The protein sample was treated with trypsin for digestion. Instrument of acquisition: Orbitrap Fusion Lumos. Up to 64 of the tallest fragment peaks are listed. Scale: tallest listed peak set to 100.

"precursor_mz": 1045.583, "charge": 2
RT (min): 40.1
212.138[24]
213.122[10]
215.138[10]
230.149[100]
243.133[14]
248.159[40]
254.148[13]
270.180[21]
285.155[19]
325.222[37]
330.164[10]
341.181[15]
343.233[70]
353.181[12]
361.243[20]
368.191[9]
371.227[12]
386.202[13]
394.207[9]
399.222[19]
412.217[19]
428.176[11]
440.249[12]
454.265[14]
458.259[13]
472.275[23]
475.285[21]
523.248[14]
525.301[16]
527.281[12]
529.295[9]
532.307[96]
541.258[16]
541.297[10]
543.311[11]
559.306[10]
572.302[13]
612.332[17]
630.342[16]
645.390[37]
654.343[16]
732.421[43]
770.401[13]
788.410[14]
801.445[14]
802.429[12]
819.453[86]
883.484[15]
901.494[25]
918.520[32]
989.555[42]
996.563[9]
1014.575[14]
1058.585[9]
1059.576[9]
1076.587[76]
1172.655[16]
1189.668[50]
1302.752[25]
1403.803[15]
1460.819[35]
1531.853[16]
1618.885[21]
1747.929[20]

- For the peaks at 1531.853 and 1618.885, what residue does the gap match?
  A residue mass of 87.032, that of serine (S), matches the observed gap of 87.032.

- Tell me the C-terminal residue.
  It is lysine (K).

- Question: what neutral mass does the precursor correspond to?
  2089.151 Da; that is (m/z − 1.00728) times 2.

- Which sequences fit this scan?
  * TKIESAGTLLSAVSSIGNLTK (confidence 0.99)

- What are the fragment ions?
  212.14 is b2-H2O+, 213.12 is b2-NH3+, 215.14 is internal-TL, 230.15 is b2+, 243.13 is internal-IE, 248.16 is y2+, 285.16 is internal-IGN, 325.22 is b3-H2O+, 330.16 is internal-IES, 343.23 is b3+, 361.24 is y3+, 371.23 is internal-KIE, 386.20 is internal-GNLT, 454.27 is b4-H2O+, 458.26 is y4-NH3+, 472.28 is b4+, 475.29 is y4+, 532.31 is y5+, 541.30 is b5-H2O+, 559.31 is b5+, 612.33 is b6-H2O+, 630.34 is b6+, 645.39 is y6+, 732.42 is y7+, 770.40 is b8-H2O+, 788.41 is b8+, 801.45 is y8-H2O+, 802.43 is y8-NH3+, 819.45 is y8+, 883.48 is b9-H2O+, 901.49 is b9+, 918.52 is y9+, 989.56 is y10+, 996.56 is b10-H2O+, 1014.58 is b10+, 1058.59 is y11-H2O+, 1076.59 is y11+, 1172.66 is b12+, 1189.67 is y12+, 1302.75 is y13+, 1403.80 is y14+, 1460.82 is y15+, 1531.85 is y16+, 1618.89 is y17+, 1747.93 is y18+

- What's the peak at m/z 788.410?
  You are looking at b8+ at m/z 788.410, which corresponds to the first 8 residues (TKIESAGT), charge 1+.

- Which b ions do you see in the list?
  b2, b3, b4, b5, b6, b8, b9, b10 and b12.

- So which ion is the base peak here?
  Ion b2+ is the peak at m/z 230.149: the first 2 residues (TK), charge 1+.